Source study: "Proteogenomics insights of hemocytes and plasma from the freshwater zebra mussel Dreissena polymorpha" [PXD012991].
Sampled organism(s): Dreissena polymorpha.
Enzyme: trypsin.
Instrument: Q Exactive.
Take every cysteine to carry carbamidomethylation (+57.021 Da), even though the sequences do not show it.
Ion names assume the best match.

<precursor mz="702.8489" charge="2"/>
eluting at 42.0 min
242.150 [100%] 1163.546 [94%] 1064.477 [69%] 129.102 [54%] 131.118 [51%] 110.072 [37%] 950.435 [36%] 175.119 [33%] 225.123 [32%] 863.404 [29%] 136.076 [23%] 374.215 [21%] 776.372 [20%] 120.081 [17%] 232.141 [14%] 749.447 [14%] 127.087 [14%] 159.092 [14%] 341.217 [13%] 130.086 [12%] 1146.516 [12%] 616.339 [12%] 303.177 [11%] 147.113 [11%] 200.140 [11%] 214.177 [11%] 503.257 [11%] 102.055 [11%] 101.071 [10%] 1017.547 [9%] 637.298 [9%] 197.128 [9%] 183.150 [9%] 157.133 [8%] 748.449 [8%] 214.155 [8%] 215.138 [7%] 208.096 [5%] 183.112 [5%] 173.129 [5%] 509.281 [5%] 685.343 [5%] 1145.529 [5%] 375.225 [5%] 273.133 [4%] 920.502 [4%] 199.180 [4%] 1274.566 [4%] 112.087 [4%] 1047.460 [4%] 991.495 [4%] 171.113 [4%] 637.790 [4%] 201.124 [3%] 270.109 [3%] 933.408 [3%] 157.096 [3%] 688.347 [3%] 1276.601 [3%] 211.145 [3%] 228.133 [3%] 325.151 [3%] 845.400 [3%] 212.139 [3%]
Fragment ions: 101.071 Q immonium, 102.055 E immonium, 112.087 R-NH3 immonium, 175.119 y(1), 200.140 int(QV-CO), 214.155 a(2), 225.123 b(2)-NH3, 228.133 int(QV), 232.141 y(2), 242.150 b(2), 303.177 y(3), 341.217 b(3), 374.215 y(4), 503.257 y(5), 616.339 y(6), 637.298 y(12)-H2O^2, 637.790 y(12)-NH3^2, 776.372 y(7), 845.400 y(8)-H2O, 863.404 y(8), 933.408 y(9)-NH3, 950.435 y(9), 1047.460 y(10)-NH3, 1064.477 y(10), 1145.529 y(11)-H2O, 1146.516 y(11)-NH3, 1163.546 y(11)
First choice: IQVNSSCLEAAGR - 99%
Modified residues: only the fixed ones
Intensity explained: 60%
Bonds covered: 11 of 12
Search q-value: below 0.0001
Protein: Proteasome activator Blm10 middle HEAT repeats region domain-containing protein (DPMN_099428, A0A9D4LFK4)
Residues: 395-407
Taxon: Dreissena polymorpha
Stretches of unproven order: I1-Q2